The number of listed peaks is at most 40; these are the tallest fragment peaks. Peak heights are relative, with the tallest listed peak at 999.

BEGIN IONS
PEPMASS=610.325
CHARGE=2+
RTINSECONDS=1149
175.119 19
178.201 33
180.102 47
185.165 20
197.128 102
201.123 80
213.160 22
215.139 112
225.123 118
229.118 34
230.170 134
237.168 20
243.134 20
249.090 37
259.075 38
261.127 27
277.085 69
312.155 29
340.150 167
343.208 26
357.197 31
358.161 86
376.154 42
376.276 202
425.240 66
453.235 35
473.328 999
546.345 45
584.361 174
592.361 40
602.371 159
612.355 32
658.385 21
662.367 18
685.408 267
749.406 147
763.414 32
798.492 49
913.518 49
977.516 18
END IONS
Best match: ELDIM[+15.9949]EPK[+229.1629]
Chance of being right: 99%
Could also be: none found
PTMs: oxidation on M5 and a TMT 6/10/11-plex tag on K8
Theoretical neutral mass: 1218.6369 Da
Bonds covered: 6 of 7
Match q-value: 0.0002
Protein match: 26S proteasome non-ATPase regulatory subunit 2 (Psmd2, Q8VDM4)
Position in protein: 336-343
Fragment ions: 473.328: y2, 685.408: y4-CH4SO, 376.276: y1, 584.361: y3-H2O, 340.150: b3-H2O, 602.371: y3, 749.406: y4, 230.170: cleaved tag, 225.123: b2-H2O, 215.139: a2, 358.161: b3, 201.123: LD-CO internal, 277.085: M[+15.9949]E internal, 913.518: y6-CH4SO, 798.492: y5-CH4SO, 376.154: DIM[+15.9949] internal, 259.075: M[+15.9949]E-H2O internal, 249.090: M[+15.9949]E-CO internal, 453.235: b4-H2O, 229.118: LD internal, 261.127: IM[+15.9949] internal, 243.134: b2, 977.516: y6

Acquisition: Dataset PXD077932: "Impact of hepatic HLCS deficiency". The sample material stems from Mus musculus. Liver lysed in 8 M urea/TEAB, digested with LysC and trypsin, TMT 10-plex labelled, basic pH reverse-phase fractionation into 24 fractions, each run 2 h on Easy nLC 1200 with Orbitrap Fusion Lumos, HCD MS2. Sample details: run type: fraction series; material: liver; genotype: Hlcs floxed; time: 24 h fasted; tmt mix: eGFP-injected control and iCre-injected Hlcs liver knockout; fraction: 1. enzyme=trypsin. Spectra were acquired by HCD fragmentation; the instrument was Orbitrap Fusion Lumos.